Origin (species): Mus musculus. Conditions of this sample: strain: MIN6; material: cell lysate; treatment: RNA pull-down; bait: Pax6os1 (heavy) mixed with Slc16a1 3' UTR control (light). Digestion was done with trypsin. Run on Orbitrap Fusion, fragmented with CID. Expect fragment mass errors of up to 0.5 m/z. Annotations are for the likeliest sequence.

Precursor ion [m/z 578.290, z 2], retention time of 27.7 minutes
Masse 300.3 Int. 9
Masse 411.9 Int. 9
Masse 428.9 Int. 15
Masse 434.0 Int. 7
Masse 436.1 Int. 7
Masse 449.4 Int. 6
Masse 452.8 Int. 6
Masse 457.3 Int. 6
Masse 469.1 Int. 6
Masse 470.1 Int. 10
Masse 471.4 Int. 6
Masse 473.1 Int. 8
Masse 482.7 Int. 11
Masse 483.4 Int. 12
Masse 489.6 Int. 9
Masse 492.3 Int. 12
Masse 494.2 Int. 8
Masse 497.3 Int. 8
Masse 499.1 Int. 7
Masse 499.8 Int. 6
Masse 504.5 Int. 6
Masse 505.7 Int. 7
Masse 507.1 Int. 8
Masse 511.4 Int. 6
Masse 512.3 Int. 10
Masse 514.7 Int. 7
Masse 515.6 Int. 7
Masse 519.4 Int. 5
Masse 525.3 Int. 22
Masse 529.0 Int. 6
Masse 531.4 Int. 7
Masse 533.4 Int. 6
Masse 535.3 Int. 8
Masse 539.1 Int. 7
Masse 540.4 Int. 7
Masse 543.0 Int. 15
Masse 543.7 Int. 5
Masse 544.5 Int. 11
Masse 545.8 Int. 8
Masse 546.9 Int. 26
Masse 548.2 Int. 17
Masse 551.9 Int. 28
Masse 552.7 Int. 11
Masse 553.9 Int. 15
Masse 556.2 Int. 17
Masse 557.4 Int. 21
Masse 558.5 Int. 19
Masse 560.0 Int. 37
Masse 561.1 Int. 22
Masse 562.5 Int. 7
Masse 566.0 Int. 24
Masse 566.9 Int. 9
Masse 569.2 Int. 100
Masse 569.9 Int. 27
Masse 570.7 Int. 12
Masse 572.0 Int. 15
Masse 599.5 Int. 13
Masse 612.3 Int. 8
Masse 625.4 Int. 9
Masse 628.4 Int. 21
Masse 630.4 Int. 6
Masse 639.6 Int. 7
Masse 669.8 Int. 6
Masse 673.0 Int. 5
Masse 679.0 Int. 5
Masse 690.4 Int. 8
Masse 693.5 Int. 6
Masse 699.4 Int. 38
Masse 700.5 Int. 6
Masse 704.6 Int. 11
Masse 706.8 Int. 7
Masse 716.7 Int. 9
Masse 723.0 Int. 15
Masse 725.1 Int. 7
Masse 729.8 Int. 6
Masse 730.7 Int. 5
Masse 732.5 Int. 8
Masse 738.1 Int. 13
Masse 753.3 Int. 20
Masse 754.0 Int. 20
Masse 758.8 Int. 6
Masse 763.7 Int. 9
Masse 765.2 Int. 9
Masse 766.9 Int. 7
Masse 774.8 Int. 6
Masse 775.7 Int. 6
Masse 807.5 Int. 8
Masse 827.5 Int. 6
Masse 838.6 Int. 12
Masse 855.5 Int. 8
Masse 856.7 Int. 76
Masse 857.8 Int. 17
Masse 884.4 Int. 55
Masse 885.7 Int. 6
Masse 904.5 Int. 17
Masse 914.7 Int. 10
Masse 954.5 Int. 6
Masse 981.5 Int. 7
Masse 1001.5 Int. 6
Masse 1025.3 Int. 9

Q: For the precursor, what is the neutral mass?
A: Using (m/z − 1.00728) × 2, the mass is 1154.565 Da.

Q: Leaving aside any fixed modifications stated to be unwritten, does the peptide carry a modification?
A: Yes, the following: a heavy SILAC label on K12.

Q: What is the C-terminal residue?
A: Lysine, written K.

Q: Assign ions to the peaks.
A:
ion	m/z
y5	557.4
y6 +A	628.4
y7 +A	699.4
y8 +Q	827.5
y9 +G	884.4
y10++ +V	492.3
b5	457.3
b11	1001.5
y5-NH3	540.4
parent-H2O++	569.2
y7 M+1	700.5

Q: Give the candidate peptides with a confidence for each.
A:
#1 DGVGQAASEVSK[Label:13C(6)15N(2)] 0.99